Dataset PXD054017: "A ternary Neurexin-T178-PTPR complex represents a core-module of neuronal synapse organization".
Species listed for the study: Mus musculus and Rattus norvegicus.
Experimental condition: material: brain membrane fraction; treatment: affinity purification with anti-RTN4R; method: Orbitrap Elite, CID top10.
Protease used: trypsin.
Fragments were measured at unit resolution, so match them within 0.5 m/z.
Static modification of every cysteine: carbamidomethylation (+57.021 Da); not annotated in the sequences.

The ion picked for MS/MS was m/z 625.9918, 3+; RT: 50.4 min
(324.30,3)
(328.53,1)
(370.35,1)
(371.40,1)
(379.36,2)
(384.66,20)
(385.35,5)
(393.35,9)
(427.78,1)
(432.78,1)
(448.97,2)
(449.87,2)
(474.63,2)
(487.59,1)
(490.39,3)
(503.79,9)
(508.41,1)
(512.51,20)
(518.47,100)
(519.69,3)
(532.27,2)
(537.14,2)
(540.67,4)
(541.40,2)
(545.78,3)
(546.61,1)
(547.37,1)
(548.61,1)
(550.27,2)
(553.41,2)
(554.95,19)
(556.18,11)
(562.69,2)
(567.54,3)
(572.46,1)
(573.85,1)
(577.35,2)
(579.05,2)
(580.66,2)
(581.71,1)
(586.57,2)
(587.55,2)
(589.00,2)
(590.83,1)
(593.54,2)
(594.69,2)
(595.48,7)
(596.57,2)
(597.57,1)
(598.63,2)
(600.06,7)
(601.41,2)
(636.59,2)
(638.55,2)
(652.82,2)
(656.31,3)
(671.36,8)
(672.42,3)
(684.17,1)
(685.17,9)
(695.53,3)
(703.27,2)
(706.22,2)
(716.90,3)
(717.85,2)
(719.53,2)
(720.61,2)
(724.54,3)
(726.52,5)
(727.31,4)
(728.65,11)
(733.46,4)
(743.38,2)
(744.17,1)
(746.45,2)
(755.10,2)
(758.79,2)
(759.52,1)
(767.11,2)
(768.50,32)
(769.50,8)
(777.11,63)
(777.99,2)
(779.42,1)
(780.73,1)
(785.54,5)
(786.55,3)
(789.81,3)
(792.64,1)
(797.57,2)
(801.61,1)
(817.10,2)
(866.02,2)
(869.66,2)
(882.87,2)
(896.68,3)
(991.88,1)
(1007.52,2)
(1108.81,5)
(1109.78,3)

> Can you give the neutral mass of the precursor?
Evaluating 3 × (m/z − 1.00728) gives 1874.954 Da.

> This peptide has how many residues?
The peptide has 18 residues.

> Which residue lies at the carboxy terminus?
K, lysine.

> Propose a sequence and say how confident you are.
* (-17.03)-QVLPSGASHFTPPQTPTK, very high

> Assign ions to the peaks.
324.30 -> b3, 384.66 -> y7²⁺, 393.35 -> a4, 490.39 -> b5-H2O, 512.51 -> y15-H2O³⁺, 518.47 -> y15³⁺, 554.95 -> b11²⁺, 671.36 -> y6, 672.42 -> y6 isotope, 685.17 -> y13²⁺, 728.65 -> y14²⁺, 768.50 -> y7, 769.50 -> y7 isotope, 777.11 -> y15²⁺, 869.66 -> y8